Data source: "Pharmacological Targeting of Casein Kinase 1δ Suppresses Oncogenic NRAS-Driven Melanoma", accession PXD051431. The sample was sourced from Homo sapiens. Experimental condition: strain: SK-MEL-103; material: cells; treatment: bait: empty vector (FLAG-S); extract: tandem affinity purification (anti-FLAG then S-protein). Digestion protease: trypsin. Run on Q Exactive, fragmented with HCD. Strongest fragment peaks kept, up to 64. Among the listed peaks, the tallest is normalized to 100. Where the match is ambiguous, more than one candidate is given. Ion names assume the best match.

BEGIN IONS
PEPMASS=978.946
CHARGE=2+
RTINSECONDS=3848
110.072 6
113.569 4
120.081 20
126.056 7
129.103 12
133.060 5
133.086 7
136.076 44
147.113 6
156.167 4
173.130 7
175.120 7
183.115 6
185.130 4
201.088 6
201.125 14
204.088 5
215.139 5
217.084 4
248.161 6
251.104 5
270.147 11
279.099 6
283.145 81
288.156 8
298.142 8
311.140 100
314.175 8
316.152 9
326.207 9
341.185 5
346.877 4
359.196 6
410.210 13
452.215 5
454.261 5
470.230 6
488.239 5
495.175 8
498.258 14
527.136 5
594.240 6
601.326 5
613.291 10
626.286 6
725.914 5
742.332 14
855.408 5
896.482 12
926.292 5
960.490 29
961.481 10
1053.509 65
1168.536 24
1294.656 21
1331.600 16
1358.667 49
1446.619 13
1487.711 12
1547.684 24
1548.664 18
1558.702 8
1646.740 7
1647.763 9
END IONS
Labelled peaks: 147.113 y1 +K, 248.161 y2 +T, 498.258 y4 +SY, 613.291 y5 +D, 742.332 y6 +E, 855.408 y7 +I, 1053.509 y9 +PT, 1168.536 y10 +D, 1331.600 y11 +Y, 1446.619 y12 +D, 1547.684 y13 +T, 1646.740 y14 +V, 311.140 b2 +YF, 410.210 b3 +V, 626.286 b5 +TD, 129.103 y1-18, 283.145 a2, 173.130 internal-VT-28, 183.115 internal-VT-18, 201.125 internal-VT, 215.139 internal-TI, 217.084 internal-TD, 251.104 internal-SY, 279.099 internal-DY, 298.142 internal-VTD-18, 316.152 internal-VTD, 495.175 internal-TDYD, 120.081 F immonium, 136.076 Y immonium
Interpretation: YFVTDYDPTIEDSYTK 0.99
PTMs: none | Theoretical neutral mass: 1955.8677 Da | Bonds covered: 12 of 15 | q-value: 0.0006 | Organism: Homo sapiens | Peptide ends: one end was not made by the enzyme